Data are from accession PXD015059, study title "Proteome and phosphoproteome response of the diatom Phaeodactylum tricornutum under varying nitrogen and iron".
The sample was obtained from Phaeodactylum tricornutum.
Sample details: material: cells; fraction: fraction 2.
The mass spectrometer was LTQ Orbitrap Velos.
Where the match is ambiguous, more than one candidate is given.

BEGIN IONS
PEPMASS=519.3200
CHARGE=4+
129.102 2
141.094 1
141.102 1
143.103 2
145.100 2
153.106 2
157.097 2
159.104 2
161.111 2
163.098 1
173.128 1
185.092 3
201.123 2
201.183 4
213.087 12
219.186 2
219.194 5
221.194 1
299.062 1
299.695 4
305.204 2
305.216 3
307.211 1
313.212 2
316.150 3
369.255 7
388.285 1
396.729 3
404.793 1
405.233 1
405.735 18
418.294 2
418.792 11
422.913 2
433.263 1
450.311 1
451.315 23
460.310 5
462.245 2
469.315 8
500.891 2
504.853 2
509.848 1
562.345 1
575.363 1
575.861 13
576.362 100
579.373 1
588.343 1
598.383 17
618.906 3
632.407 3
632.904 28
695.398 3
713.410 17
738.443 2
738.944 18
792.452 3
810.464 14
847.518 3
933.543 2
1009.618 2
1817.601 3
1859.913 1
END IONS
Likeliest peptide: [+304.2054]-K[+304.2054]VTVDLPDFK[+304.2054]
Reliability: 99%
Mass error: -4.5 ppm
Explained intensity: 77%
Bond coverage: 8 of 9
Order taken from the database: V4-D5
Marked peaks:
451.315	y1 +K[+304.2054]
598.383	y2 +F
299.695	y2²⁺
713.410	y3 +D
810.464	y4 +P
405.735	y4²⁺
369.255	b1²⁺ +[+304.2054]-K[+304.2054]
418.792	b2²⁺ +V
469.315	b3²⁺ +T
576.362	b5²⁺ +VD
632.904	b6²⁺ +L
738.944	b8²⁺ +PD
695.398	y3-H2O
792.452	y4-H2O
396.729	y4-H2O²⁺
460.310	b3-H2O²⁺
509.848	b4-H2O²⁺
173.128	VT-CO internal
185.092	PD-CO internal
201.123	VT internal
213.087	PD internal
316.150	TVD internal
305.216	intact tag